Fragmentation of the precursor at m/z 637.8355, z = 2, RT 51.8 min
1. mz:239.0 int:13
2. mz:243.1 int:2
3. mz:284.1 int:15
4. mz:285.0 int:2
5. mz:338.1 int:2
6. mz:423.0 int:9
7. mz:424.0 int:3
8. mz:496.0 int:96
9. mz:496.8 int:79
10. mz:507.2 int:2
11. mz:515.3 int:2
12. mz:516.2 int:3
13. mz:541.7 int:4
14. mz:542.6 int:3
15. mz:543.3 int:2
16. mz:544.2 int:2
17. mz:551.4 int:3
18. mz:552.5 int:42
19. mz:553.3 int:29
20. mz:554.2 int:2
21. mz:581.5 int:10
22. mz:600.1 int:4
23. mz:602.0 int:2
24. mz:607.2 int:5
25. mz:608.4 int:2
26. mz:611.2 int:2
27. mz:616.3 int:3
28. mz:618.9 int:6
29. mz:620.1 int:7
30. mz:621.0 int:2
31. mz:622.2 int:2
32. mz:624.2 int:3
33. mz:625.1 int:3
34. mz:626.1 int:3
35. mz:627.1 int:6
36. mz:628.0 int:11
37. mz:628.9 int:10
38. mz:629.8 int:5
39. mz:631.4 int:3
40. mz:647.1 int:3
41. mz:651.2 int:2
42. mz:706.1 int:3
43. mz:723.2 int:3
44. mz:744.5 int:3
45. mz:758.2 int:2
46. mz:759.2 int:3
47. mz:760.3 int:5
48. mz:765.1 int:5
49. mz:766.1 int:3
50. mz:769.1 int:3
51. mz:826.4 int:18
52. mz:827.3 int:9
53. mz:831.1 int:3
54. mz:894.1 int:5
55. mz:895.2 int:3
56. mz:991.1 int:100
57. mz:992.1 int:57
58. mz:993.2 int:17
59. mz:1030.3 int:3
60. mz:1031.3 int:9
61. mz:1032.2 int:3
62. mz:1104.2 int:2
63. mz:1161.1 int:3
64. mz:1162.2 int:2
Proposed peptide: IGLPENVEFEK (very high)
Chemical formula: C58H91N13O19 | Calculated mass: 1273.6554 Da | Cleavages seen: 8 of 10 | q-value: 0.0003 | Measured neutral mass: 1273.656 Da | Order not shown by the fragments: F9-K11
Annotation: b3 = 284.1 | y3 = 423.0 | y3 iso1 = 424.0 | y8^2 = 496.0 | y9^2 = 552.5 | y10^2 = 581.5 | b6 = 624.2 | y5 = 651.2 | b7-NH3 = 706.1 | b7 = 723.2 | y6 = 765.1 | y6 iso1 = 766.1 | y7 = 894.1 | y7 iso1 = 895.2 | y8 = 991.1 | y8 iso1 = 992.1 | y9 = 1104.2

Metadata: Enzymatic digestion was performed using trypsin. Dissociation method: CID. MS2 resolution: low (0.5 m/z tolerance).